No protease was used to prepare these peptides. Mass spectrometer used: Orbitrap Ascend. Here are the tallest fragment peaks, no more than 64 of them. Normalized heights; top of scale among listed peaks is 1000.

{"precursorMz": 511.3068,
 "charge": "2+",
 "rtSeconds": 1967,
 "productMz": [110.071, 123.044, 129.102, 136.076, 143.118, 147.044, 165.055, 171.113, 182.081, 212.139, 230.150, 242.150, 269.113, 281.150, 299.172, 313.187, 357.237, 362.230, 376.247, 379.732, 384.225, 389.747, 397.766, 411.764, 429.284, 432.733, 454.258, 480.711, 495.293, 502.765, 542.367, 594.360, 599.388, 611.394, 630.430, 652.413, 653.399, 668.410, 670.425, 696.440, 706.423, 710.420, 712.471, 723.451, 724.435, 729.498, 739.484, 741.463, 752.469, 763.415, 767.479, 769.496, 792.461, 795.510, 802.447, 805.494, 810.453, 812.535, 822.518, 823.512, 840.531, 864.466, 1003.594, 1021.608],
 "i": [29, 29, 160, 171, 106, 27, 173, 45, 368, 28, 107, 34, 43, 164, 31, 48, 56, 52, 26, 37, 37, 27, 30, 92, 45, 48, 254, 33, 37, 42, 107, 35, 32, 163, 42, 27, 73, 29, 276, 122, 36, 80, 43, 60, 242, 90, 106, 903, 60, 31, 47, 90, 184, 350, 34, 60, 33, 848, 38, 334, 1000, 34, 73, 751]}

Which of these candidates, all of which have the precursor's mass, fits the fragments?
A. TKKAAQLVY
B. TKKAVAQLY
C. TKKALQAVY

(C)
Counting the matched b and y ions gives 7 for A, 6 for B and 9 for C.

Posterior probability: 0.99
Interpreted peaks: 182.081 y1 +Y, 281.150 y2 +V, 792.461 y7, 230.150 b2 +TK, 429.284 b4 +KA, 542.367 b5 +L, 670.425 b6 +Q, 741.463 b7 +A, 840.531 b8 +V, 212.139 b2-H2O, 652.413 b6-H2O, 653.399 b6-NH3, 723.451 b7-H2O, 724.435 b7-NH3, 362.230 b7-H2O(2+), 822.518 b8-H2O, 823.512 b8-NH3, 411.764 b8-H2O(2+), 812.535 a8, 1021.608 p, 143.118 internal AV-CO, 171.113 internal AV, 242.150 internal LQ, 299.172 internal QAV, 313.187 internal ALQ, 384.225 internal ALQA, 136.076 imm Y